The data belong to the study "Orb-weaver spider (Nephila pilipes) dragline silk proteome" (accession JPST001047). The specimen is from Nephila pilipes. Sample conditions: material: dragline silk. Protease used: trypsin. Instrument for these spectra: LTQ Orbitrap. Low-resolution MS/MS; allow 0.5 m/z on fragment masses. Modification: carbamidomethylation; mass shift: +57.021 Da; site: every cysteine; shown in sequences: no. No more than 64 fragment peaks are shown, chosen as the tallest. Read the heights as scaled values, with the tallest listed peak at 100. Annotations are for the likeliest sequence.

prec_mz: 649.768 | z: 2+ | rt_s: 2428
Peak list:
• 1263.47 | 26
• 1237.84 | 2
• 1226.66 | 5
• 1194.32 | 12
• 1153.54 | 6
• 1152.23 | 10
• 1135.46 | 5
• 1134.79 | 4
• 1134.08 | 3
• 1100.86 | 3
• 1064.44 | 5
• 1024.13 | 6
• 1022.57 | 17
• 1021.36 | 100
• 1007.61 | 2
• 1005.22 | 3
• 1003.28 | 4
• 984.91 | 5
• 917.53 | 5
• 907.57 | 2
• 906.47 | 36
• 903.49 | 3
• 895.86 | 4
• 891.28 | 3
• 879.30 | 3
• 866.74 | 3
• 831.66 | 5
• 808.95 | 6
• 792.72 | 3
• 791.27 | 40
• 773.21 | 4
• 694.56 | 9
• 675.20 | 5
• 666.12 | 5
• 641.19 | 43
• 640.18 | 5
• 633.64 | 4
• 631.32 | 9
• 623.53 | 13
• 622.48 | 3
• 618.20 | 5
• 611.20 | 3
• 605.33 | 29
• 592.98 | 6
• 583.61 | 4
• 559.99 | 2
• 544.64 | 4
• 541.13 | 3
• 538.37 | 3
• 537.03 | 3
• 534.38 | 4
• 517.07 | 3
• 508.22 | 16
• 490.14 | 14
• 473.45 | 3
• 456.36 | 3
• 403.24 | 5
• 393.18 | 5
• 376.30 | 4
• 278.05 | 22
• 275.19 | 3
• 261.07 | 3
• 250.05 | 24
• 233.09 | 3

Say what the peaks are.
1021.36: y9, 641.19: precursor-H2O^2, 791.27: y7, 906.47: y8, 605.33: y6, 250.05: a2, 278.05: b2, 508.22: b4, 490.14: y5 or b4-H2O, 1152.23: b10, 403.24: y4, 393.18: b3, 1064.44: b9-NH3, 1135.46: b10-NH3, 1003.28: y9-H2O, 773.21: y7-H2O, 261.07: b2-NH3, 879.30: b7-NH3, 275.19: y3, 907.57: y8 M+1

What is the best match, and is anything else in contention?
NYDDWDSQGAK (confidence 99%)

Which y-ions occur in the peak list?
y3, y4, y6, y7, y8 and y9.

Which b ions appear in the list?
b2, b3, b4 and b10.

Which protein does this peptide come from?
Glucose dehydrogenase (Gld, A0A8X6QQY3), residues 117 to 127.